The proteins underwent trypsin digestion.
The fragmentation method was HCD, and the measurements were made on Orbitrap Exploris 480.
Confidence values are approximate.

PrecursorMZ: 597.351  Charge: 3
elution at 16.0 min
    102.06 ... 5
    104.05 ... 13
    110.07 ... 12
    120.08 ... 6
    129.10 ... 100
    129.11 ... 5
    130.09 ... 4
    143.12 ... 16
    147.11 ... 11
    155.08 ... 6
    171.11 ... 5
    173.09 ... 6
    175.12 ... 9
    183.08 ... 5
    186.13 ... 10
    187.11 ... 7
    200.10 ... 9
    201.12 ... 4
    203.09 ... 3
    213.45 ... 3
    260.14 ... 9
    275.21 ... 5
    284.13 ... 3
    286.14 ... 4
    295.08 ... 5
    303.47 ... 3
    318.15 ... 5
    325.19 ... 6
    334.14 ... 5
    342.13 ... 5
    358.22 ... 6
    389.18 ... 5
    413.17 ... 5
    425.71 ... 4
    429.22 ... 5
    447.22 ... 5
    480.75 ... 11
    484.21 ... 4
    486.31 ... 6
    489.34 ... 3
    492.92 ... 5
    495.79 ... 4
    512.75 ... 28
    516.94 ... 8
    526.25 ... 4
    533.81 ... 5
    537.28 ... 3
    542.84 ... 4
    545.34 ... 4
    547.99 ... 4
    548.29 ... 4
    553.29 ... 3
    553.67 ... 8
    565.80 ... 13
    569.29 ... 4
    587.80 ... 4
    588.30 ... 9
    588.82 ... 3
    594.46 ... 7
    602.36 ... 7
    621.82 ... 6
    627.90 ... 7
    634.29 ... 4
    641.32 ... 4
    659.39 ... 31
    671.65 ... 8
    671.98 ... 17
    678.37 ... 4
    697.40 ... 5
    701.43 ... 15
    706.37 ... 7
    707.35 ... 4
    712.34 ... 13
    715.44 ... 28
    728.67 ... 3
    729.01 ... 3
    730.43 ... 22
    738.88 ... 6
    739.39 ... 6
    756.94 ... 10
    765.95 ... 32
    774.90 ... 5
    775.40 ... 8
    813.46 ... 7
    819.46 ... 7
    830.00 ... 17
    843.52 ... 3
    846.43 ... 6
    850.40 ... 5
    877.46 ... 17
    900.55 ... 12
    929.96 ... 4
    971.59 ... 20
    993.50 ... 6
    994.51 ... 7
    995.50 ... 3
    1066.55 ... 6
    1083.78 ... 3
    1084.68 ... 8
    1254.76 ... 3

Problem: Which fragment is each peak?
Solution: imm. E = 102.06 | imm. M = 104.05 | imm. F = 120.08 | y1-H2O = 129.10 | y1-NH3 = 130.09 | y1 = 147.11 | b2 = 260.14 | y2 = 275.21 | int EFG = 334.14 | y6++ = 358.22 | b3 = 389.18 | int EFGL = 447.22 | y9++ = 486.31 | y4 = 489.34 | y10++ = 542.84 | y15+++ = 553.67 | y12++ = 627.90 | a6 = 678.37 | y13++ = 701.43 | b6 = 706.37 | y6 = 715.44 | y14-H2O++ = 756.94 | y14++ = 765.95 | b15-H2O++ = 813.46 | b7 = 819.46 | y15++ = 830.00 | y7 = 843.52 | y8 = 900.55 | y9 = 971.59 | y10 = 1084.68 | y12 = 1254.76

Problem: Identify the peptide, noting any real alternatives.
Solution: MKEFGLIAGKPETIKK (0.99)
Likely also present: GIM(+15.99)M(+15.99)AGGGSLLR/2 at m/z 597.81, with b2 = 171.11 | y1 = 175.12 | b3 = 318.15 | y6 = 602.36 | y7 = 659.39 | y8 = 730.43 | y9 = 877.46